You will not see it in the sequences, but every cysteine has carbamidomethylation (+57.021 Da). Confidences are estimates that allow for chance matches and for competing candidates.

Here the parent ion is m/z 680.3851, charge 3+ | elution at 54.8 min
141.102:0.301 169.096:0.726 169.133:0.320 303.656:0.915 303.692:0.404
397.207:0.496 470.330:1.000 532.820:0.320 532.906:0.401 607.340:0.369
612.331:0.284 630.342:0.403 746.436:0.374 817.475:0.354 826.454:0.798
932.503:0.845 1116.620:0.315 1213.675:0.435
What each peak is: internal-PA-CO at 141.102, internal-PA at 169.096, internal-PALD at 397.207, y4 at 470.330, y11^2 at 607.340, b6-H2O at 612.331, b6 at 630.342, y6 at 746.436, y7 at 817.475, b8 at 826.454, y8 at 932.503, y10 at 1116.620, y11 at 1213.675
Interpretation: EKATSLPVPALDAFEPLLK, probability 0.90
Mods: none
Calculated mass: 2038.1350 Da
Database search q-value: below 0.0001
Order taken from the database: E1-L6, P7-V8, A10-L11, F14-E15, P16-K19

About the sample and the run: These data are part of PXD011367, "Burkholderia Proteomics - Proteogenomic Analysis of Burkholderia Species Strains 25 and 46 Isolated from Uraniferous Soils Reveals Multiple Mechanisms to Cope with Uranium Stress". The sample material stems from Burkholderia sp. H5.7(2011). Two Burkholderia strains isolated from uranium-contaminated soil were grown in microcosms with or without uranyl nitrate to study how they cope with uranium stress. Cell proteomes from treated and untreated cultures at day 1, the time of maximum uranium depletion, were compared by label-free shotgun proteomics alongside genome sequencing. Experimental condition: strain: SRS-46; genome: SAMN08567954; material: cells; treatment: untreated (no uranium); dose: 0 µM uranium; time: 1 day; medium: 4 M medium with 0.04% yeast extract. The enzyme used for digestion was trypsin. Source instrument: Q Exactive.